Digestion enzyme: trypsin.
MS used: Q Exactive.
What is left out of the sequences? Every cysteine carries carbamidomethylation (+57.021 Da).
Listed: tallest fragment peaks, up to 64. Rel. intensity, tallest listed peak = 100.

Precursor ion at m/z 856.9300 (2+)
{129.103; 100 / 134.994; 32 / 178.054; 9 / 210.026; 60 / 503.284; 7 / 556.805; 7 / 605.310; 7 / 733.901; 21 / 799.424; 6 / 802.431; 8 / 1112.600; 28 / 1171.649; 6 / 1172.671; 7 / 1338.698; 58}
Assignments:
129.103: y1-H2O
1338.698: y12
1112.600: y10
733.901: y13++
802.431: y7
503.284: y4
556.805: y10++
799.424: y14++
Candidate: DMKPEPNVLADVEQK, probability 0.90
PTMs: none
Molecular formula: C73H121N19O26S
Monoisotopic mass: 1711.8451 Da
Precursor error: +0.2 ppm
Backbone bonds with an ion: 6 of 14
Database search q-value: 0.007
Order not fixed by the main ion series: P4-E5, P6-V8, L9-D11, V12-K15